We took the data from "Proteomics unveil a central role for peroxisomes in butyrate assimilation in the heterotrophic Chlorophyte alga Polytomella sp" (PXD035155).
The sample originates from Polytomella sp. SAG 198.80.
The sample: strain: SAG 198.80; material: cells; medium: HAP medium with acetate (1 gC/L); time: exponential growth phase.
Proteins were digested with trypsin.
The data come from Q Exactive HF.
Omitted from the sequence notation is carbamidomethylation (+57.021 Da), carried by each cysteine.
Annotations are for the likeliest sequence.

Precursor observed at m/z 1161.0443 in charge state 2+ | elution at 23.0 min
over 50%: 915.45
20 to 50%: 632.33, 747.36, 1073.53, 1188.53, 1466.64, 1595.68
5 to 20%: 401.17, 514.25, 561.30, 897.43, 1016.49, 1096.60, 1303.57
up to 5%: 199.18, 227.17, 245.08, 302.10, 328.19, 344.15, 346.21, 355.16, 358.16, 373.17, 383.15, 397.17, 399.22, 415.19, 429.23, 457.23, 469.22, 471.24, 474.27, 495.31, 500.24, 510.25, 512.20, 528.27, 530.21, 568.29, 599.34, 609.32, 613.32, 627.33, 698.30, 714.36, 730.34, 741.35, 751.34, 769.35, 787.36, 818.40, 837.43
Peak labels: {"346.21": "y3", "474.27": "y4", "561.30": "y5", "632.33": "y6", "747.36": "y7", "818.40": "y8", "915.45": "y9", "1073.53": "y11", "1303.57": "y13", "1466.64": "y14", "1595.68": "y15", "227.17": "b2", "627.33": "b6", "730.34": "y7-NH3", "897.43": "y9-H2O", "609.32": "b6-H2O", "837.43": "b8-H2O", "199.18": "a2", "599.34": "a6", "245.08": "internal-DE", "302.10": "internal-DEG", "355.16": "internal-PAN[Deamidated]A", "401.17": "internal-VDEG"}
Top candidate: ILVDEGVEYDDGTPAN[Deamidated]ASQQAK (secure)
Modifications: deamidation on N16 | Mass error: +1.5 ppm